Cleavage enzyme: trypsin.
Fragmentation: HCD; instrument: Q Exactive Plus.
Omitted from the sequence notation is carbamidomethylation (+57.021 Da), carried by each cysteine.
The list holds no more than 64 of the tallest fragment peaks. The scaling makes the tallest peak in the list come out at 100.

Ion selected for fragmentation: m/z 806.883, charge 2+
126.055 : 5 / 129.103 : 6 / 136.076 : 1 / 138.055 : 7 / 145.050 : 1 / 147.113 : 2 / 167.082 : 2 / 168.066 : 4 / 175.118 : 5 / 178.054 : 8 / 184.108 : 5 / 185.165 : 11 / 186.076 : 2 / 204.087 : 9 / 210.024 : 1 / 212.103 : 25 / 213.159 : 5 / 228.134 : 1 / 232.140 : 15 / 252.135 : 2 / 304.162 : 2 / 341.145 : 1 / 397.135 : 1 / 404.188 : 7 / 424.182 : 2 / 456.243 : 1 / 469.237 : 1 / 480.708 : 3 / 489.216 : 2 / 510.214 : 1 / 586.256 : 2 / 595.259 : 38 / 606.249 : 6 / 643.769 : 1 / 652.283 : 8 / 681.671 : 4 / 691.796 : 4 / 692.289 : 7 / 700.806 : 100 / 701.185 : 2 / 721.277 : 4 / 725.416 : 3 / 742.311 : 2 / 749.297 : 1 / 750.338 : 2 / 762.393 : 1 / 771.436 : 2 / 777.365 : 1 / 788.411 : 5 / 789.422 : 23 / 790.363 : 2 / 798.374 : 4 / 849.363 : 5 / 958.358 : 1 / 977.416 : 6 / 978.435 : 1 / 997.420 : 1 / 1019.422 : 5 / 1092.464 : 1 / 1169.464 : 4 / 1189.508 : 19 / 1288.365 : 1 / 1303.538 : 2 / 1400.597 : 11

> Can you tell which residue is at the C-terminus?
Arginine (R)

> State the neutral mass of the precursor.
(m/z − 1.00728) × 2 = 1611.751 Da.

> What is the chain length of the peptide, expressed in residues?
Number of residues: 15.

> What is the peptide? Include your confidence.
LVPNPDQKDSDGDGR
Chance of being right: 99%
Other possibilities: nothing close

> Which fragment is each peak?
y1 = 175.118 | y2 = 232.140 | y4 = 404.188 | y6 = 606.249 | y7 = 721.277 | y8 = 849.363 | y9 = 977.416 | y9(2+) = 489.216 | y10 = 1092.464 | y11 = 1189.508 | y11(2+) = 595.259 | y12 = 1303.538 | y12(2+) = 652.283 | y13 = 1400.597 | y13(2+) = 700.806 | y14(2+) = 750.338 | b2 = 213.159 | y9-17(2+) = 480.708 | y11-18(2+) = 586.256 | y12-17(2+) = 643.769 | y13-18(2+) = 691.796 | y13-17(2+) = 692.289 | a2 = 185.165 | parent-17(2+) = 798.374 | PN-28 internal = 184.108 | PN internal = 212.103 | PDQ internal = 341.145 | PNPD internal = 424.182 | PDQK internal = 469.237

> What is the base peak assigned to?
The annotation at m/z 700.806 is y13(2+), which stands for the last 13 residues (PNPDQKDSDGDGR), charge 2+.

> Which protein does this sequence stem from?
Thrombospondin-1 (THBS1, P07996), residues 912 to 926.

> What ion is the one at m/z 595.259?
mz=595.259; ion=y11(2+); description=the last 11 residues (PDQKDSDGDGR), charge 2+

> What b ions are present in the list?
b2.